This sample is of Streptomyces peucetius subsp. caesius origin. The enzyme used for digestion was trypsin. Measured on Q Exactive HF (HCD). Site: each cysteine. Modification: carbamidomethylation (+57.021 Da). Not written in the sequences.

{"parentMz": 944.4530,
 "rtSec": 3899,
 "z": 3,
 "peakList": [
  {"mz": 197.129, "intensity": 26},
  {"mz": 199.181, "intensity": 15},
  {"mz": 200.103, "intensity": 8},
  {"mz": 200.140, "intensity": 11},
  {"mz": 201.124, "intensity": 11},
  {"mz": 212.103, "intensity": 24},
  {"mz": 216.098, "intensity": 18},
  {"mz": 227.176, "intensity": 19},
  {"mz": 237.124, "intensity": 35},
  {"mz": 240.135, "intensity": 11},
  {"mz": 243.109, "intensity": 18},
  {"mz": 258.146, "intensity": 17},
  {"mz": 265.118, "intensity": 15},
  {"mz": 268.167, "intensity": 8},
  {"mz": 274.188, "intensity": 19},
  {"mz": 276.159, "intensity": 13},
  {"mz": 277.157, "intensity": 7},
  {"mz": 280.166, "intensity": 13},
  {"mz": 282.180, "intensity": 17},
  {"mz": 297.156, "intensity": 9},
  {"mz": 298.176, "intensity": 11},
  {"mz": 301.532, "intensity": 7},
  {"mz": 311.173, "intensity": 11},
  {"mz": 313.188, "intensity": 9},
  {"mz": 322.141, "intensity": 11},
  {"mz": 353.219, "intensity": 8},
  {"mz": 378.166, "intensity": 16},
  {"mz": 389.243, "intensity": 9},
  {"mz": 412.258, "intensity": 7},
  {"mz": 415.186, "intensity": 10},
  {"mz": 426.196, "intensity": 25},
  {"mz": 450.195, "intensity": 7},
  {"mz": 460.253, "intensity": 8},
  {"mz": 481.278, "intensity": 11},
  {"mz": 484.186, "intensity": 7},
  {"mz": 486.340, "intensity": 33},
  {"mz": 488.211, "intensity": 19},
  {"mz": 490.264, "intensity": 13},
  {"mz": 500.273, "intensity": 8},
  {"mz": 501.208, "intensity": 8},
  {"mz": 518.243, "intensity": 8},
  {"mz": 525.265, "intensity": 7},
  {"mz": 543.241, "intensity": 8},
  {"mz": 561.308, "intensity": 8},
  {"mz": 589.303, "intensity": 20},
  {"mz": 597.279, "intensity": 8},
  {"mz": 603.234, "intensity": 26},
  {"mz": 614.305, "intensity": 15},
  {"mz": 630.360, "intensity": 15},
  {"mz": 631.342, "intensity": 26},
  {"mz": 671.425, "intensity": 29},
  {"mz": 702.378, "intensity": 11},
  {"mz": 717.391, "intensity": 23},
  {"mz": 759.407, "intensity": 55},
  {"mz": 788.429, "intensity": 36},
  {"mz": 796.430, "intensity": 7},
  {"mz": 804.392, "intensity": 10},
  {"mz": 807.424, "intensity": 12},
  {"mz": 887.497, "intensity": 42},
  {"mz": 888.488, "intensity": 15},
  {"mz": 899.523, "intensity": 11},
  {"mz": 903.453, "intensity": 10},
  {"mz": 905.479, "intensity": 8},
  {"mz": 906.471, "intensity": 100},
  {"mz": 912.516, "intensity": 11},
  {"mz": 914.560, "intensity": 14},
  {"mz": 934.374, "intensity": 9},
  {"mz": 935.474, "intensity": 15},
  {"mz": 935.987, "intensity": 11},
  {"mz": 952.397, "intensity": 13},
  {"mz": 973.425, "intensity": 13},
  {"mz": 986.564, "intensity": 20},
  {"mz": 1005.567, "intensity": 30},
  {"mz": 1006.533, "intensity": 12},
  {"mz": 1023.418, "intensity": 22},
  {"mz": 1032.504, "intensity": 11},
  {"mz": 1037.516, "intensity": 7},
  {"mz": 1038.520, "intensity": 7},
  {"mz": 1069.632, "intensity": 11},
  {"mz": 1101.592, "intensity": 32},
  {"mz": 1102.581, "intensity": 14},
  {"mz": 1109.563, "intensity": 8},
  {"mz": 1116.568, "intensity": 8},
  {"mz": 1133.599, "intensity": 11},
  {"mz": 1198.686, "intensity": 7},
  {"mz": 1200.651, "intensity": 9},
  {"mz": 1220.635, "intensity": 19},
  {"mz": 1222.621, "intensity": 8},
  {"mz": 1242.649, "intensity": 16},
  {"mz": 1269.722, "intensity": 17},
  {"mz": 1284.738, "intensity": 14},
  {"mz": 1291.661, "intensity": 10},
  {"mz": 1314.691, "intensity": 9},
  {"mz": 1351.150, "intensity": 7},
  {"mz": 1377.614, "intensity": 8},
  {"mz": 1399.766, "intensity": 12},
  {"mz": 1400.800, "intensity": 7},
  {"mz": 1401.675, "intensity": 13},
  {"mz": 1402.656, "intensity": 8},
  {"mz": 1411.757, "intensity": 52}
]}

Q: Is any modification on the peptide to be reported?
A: No, there is none to report.

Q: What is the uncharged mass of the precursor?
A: From (m/z − 1.00728) × 3 we get 2830.337 Da.

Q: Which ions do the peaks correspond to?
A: y2 276.159, y3 389.243, y5 631.342, y6 702.378, y7 759.407, y8 906.471, y10 1133.599, y11 1220.635, y12 1291.661, b2 265.118, b8 952.397, b9 1023.418, b13 1377.614, y2-H2O 258.146, y4-NH3 500.273, y5-NH3 614.305, y10-NH3 1116.568, b8-H2O 934.374, a2 237.124, int GAN 243.109, int APV 268.167, int PVT-H2O 280.166, int PVT 298.176, int TGY 322.141, int PVTGYA 589.303

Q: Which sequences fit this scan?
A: TYTDGPMWAPVTGYASQVFGANQIEK, firm

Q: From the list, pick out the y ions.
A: y2, y3, y5, y6, y7, y8, y10, y11 and y12.

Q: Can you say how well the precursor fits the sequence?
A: Error in ppm: +3.5 (calculated m/z 944.4497).

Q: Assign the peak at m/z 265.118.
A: What appears at m/z 265.118 is b2, namely the first 2 residues (TY), charge 1+.